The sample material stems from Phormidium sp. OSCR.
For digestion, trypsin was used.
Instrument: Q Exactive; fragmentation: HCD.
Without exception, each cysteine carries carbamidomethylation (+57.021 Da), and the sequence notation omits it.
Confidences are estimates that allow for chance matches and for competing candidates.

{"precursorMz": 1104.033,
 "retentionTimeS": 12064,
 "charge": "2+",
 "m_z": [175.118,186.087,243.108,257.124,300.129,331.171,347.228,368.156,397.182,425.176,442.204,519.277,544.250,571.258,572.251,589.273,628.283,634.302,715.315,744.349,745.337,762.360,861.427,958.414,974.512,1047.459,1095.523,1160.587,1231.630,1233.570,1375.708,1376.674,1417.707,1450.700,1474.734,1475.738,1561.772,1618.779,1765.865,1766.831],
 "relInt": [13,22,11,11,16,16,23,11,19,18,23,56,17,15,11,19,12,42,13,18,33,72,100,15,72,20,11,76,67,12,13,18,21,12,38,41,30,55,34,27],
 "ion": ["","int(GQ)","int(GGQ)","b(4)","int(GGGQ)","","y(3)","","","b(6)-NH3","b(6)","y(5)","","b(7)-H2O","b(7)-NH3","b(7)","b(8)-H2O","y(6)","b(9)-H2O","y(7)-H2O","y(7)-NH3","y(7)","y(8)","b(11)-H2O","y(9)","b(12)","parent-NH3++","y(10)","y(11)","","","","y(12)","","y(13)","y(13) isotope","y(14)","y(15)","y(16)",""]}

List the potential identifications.
1) AAGGGQFGSGWAWLVQDGDSLK, confident